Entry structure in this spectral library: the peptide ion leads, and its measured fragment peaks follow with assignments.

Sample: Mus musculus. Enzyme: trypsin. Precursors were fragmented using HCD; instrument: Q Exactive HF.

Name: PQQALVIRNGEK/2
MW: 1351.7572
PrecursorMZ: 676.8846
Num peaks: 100
101.071 10 imm Q
110.072 10
115.087 24
120.081 5
125.288 4
129.102 29 y1-H2O
130.086 13 y1-NH3
136.076 9
147.113 25 y1
157.061 4
185.165 6
198.123 23 a2
200.103 4 int(QA)
226.118 100 b2
239.114 3
240.097 3
243.144 5
244.167 6
257.124 7 int(QQ)
260.197 4
285.121 3
301.328 9
310.177 3
311.135 5
313.187 4 int(QAL)
326.182 3 a3
328.163 3 int(QQA)
333.178 3 y3
339.203 3
354.177 44 b3
356.157 5
397.217 5 a4
408.191 3 b4-NH3
424.221 3
425.214 28 b4
447.218 7 y4
459.291 6
510.299 5 a5
511.262 4
535.624 7
538.299 11 b5
555.323 6 y10-H2O²⁺
555.818 7 y10-NH3²⁺
564.330 10 y10²⁺
577.290 9
586.293 3 y5-NH3
588.311 4
595.317 8 b11-NH3²⁺
603.319 21 y5
603.830 9 b11²⁺
610.842 7
611.338 7
612.836 6
613.349 4
619.356 17 b6-H2O
619.848 33 y11-NH3²⁺
628.360 20 y11²⁺
633.353 5
633.844 9
637.369 7 b6
644.352 4
650.857 5
659.367 31
667.883 8 parent-H2O²⁺
668.371 26 parent-NH3²⁺
671.352 7
671.683 4
687.379 4
690.376 5
699.374 4 y6-NH3
716.404 28 y6
766.383 3
766.876 6
798.454 3 y7-NH3
800.462 4
802.419 3
802.928 14
815.472 40 y7
871.497 6
894.396 4
901.982 18
906.550 3 b8
907.990 6
908.503 3
911.523 3 y8-NH3
928.557 39 y8
979.377 3
981.565 6
982.562 7 y9-NH3
999.590 61 y9
1077.609 3 b10
1082.422 4
1093.576 3
1109.637 7 y10-H2O
1110.413 4
1110.639 20 y10-NH3
1127.651 85 y10
1206.669 7 b11
1238.680 5 y11-NH3
1255.705 7 y11
Reliability: very high, 99%

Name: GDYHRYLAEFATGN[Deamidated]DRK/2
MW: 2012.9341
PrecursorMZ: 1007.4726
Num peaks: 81
101.071 2
102.379 2
102.434 3
104.820 3
104.876 3
104.883 3
110.071 3 imm H
110.936 2
110.991 3
111.047 2
111.936 13
111.992 14
112.001 4
112.047 7
126.619 1
147.112 2 y1
175.119 7
177.403 2
177.516 2
216.844 3
216.870 29
290.145 23
301.320 10
301.355 3
303.214 25 y2
307.108 2
374.235 2
387.160 2 int(N[Deamidated]DR)
400.232 4 y3-H2O
401.212 3 y3-NH3
418.240 100 y3
418.305 3
470.237 2
515.257 8 y4-H2O
516.254 2
533.269 5 y4
629.281 4 b5
660.365 3
733.357 5
771.391 2 y13²⁺
775.292 2
789.417 2
790.400 2
818.925 2
831.408 3 y14-NH3²⁺
840.422 2
857.403 12
892.417 2 y8-NH3
903.921 3
905.425 2 b7
909.442 7 y8
912.446 12 y15-H2O²⁺
912.940 15 y15-NH3²⁺
921.448 67 y15²⁺
934.432 17 b16²⁺
943.426 70
967.963 4
975.486 2
976.470 3 b8
976.947 2
977.456 6
981.453 2
985.463 5
989.456 4
990.468 6
998.466 57 parent-H2O²⁺
1038.508 2
1105.504 7 b9
1109.523 3 y10
1222.595 2 y11
1254.078 2
1385.670 4 y12
1424.665 10 b12
1482.661 2
1499.711 7
1500.691 7
1539.659 2
1579.653 2
1596.707 50 b14
1711.732 8 b15
1713.755 3
Reliability: very high, 99%

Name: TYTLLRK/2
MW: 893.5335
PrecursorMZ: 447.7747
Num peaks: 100
101.071 8
102.056 4
104.053 3
110.072 54
112.087 3 imm R-NH3
115.087 4
119.050 4
120.081 18
129.066 3
129.102 30 y1-H2O
130.087 17 y1-NH3
136.076 64 imm Y
142.123 2
144.066 3
147.113 25 y1
157.134 3
159.092 6
167.056 3
169.134 5
173.129 15
174.092 3
187.145 6
189.088 3
192.102 5
193.098 3
197.129 3
201.124 4
207.112 5
215.139 5
216.284 21
216.310 4
219.113 38
224.103 5
226.119 4
226.156 3
233.165 3
234.145 9
235.108 6
237.123 100 a2
244.166 9
258.145 4
262.140 7
265.118 14 b2
267.116 9
269.112 8
273.135 5
288.201 3
301.129 6
301.307 5
303.215 4 y2
306.714 4 y5-H2O²⁺
310.176 3
323.172 4
343.018 4
348.154 3 b3-H2O
359.030 5
361.026 19
363.186 11
376.541 2
388.246 3 y6-H2O²⁺
397.251 5 y6²⁺
400.219 5
400.555 3
401.287 3
416.297 10 y3
424.215 5
438.562 8
438.768 7 parent-H2O²⁺
438.898 5
441.891 3
472.279 6
484.325 4 int(TLLR)
498.783 12
502.336 18
502.763 3
509.777 6
510.272 4
512.202 5
529.382 16 y4
531.298 6
541.327 3
545.295 8
553.287 6
567.290 9
584.841 3
588.810 9
589.830 4
597.286 13
598.292 13
599.291 15
600.302 3
602.808 7
607.845 3
613.405 4 y5-NH3
623.866 3
630.310 3
630.430 72 y5
729.339 4
730.330 12
793.489 5 y6
Reliability: very high, 99%

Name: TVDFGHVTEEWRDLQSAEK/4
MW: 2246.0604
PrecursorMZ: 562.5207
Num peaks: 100
101.071 15 imm Q
102.055 6 imm E
104.053 3
110.072 14 imm H
113.071 3
120.081 19 imm F
128.107 6
129.102 27 y1-H2O
130.086 14 y1-NH3
131.081 6
136.076 6
143.118 3
147.113 24 y1
148.061 7
155.118 5
157.097 57
159.077 6
167.093 3
173.128 100 a2
187.072 3
187.144 22
191.118 3
195.088 8
201.123 14 b2
205.081 6
205.100 50
207.095 21
209.140 3
215.139 11
217.136 5
219.113 3
233.095 26
233.165 3
235.091 7
235.114 9
237.136 3
240.135 3
243.135 6
258.144 6 y2-H2O
262.139 6
263.103 3
276.156 4 y2
294.155 3 int(GHV)
301.321 9
312.157 3
330.166 5 y3-NH3
333.177 13
342.156 3 int(FGH)
346.178 3
347.189 4 y3
426.244 3
429.187 6
434.224 3 y4
443.250 4
446.260 7
457.184 10 int(DFGH)
528.257 3
556.248 7
559.345 3
566.790 12 y9²⁺
570.946 2
576.616 11 y14³⁺
576.949 13 y14³⁺ M+1
595.622 13 y15³⁺
616.668 4
631.311 5 y10²⁺
633.598 2
644.646 10 y16³⁺
646.376 10
647.381 13
671.644 3
676.988 3
677.317 6
682.988 23 y17³⁺
689.336 3
691.337 3
716.012 3 y18³⁺
716.349 5 y18³⁺ M+1
737.356 3 y12-H2O²⁺
746.356 27 y12²⁺
757.400 3
758.396 3
759.402 4
761.379 3
775.419 10
776.423 18
786.888 3 y13-H2O²⁺
795.892 21 y13²⁺
807.384 3
818.398 3
842.385 3
864.412 5 y14²⁺
877.411 3
888.503 17
889.505 34
890.508 49
892.931 8 y15²⁺
907.433 4 b15²⁺
908.441 13
1021.534 4
Reliability: very high, 99%